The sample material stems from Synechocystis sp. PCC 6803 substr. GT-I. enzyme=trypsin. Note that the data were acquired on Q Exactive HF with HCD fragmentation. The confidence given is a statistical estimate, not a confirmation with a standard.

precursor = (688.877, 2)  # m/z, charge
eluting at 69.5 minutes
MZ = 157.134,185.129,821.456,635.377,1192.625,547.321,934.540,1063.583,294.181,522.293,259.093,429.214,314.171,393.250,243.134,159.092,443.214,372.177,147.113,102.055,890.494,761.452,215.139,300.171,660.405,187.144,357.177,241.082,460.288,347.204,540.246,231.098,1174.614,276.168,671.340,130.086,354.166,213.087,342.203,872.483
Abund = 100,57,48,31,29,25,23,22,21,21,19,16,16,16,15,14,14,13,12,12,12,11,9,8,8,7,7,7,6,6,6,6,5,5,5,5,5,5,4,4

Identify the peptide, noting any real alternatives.
ALEELWLEVFK
Probability: 0.99

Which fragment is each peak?
- 102.06: imm. E
- 130.09: y1-NH3
- 147.11: y1
- 157.13: a2
- 159.09: imm. W
- 185.13: b2
- 215.14: int LE-CO
- 231.10: int EE-CO
- 241.08: int EE-H2O
- 243.13: int LE
- 259.09: int EE
- 276.17: y2-H2O
- 294.18: y2
- 300.17: int LW
- 314.17: b3
- 342.20: int LEV
- 354.17: int LEE-H2O
- 372.18: int LEE
- 393.25: y3
- 429.21: int ELW
- 443.21: b4
- 522.29: y4
- 635.38: y5
- 821.46: y6
- 934.54: y7
- 1063.58: y8
- 1174.61: y9-H2O
- 1192.63: y9